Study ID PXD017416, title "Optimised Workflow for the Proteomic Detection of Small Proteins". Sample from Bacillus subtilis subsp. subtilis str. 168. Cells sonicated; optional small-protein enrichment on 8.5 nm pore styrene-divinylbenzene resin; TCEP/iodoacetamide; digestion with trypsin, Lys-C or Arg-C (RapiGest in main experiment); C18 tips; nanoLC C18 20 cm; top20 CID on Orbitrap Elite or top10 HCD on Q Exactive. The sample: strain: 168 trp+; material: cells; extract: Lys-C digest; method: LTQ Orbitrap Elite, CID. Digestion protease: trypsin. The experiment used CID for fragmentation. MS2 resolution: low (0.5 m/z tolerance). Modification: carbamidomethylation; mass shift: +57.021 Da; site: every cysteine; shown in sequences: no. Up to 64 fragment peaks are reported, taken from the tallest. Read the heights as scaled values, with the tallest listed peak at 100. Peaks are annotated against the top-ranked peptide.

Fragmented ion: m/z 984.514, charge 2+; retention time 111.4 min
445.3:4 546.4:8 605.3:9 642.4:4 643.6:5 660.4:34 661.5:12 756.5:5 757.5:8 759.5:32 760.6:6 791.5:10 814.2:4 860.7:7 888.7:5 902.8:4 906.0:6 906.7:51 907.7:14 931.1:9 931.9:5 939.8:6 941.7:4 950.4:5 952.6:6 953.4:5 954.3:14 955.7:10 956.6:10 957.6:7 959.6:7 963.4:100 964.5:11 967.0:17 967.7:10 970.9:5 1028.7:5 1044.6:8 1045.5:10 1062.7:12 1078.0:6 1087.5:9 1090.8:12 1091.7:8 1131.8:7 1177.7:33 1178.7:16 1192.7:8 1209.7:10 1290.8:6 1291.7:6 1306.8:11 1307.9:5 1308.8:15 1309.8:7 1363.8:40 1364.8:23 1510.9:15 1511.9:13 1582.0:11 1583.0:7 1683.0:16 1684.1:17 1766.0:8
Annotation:
906.7: y8+
1363.8: y13+
660.4: y6+
1177.7: y11+
759.5: y7+
1364.8: y13+ isotope
1684.1: y16+ isotope
1178.7: y11+ isotope
1683.0: y16+
1510.9: y14+
1308.8: b12+
907.7: y8+ isotope
1511.9: y14+ isotope
1062.7: b10+
1090.8: y10+
661.5: y6+ isotope
1582.0: y15+
1306.8: y12+
1209.7: b11+
791.5: b7+
1045.5: b10-NH3+
605.3: b5+
1044.6: b10-H2O+
546.4: y5+
1192.7: b11-NH3+
1091.7: y10+ isotope
959.6: y9-H2O+
1583.0: y15+ isotope
1309.8: b12+ isotope
760.6: y7+ isotope
1290.8: b12-H2O+
1307.9: y12+ isotope
643.6: y6-NH3+
888.7: y8-H2O+
445.3: y4+
642.4: y6-H2O+
Interpretation: (+43.01)-NKTAFGESLAFVNTQLGK - favoured or NK(+43.01)TAFGESLAFVNTQLGK - outside chance
Protein: 1-pyrroline-5-carboxylate dehydrogenase (rocA, P39634)
Location: 18-35